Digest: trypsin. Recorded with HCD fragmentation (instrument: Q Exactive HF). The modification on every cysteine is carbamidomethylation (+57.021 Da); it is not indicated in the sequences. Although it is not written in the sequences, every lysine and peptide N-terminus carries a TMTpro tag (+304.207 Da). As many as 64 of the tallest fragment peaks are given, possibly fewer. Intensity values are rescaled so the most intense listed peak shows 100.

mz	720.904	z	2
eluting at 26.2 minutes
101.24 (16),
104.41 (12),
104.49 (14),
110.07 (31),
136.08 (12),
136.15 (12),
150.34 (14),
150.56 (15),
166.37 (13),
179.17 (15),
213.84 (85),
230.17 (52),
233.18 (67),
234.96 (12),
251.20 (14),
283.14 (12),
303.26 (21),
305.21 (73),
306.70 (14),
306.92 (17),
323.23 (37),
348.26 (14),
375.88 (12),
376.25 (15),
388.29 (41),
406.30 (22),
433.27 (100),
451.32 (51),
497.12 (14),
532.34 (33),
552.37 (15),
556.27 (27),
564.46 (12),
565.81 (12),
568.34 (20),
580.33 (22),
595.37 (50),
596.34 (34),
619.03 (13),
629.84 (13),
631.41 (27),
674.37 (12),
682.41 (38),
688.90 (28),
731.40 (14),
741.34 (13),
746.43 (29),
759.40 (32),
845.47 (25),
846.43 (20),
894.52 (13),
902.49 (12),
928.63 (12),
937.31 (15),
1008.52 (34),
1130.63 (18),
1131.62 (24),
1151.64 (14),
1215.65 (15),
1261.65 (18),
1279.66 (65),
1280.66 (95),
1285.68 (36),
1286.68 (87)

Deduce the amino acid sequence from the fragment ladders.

The neutral mass of the precursor (m/z 720.904, 2+) is 1439.793 Da.

y ladder as read from the C-terminus, with water plus a proton (19.018) as the base:
y1 451.32: +432.30 = K(+304.21)
y3 595.37: +144.05 = a mass that would fit G + S
y4 682.41: +87.04 = S
y5 845.47: +163.06 = Y
Last y -> MH+ (whole peptide): 595.33 = a mass that would fit Q + Y, after taking off the terminal +304.21

The b ions, taken from the N-terminus, build up from a proton (1.007):
b1 433.27: +432.26 = Q with the terminal +304.21
b2 596.34: +163.07 = Y
b3 759.40: +163.06 = Y
b4 846.43: +87.03 = S
From the last b ion to the whole peptide (MH+, less water): 576.36 = a gap of unknown composition

These steps get as far as QYYS(144.05 Da)K, leaving the gaps open.

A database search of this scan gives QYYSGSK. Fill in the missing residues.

144.05 = GS (calculated 144.053)
Peptide mass: 1439.791 Da (calculated).

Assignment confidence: 95%
Assignments: 136.08 imm(Y); 305.21 whole tag; 433.27 b1; 451.32 y1; 568.34 a2; 595.37 y3; 596.34 b2; 682.41 y4; 731.40 a3; 759.40 b3; 845.47 y5; 846.43 b4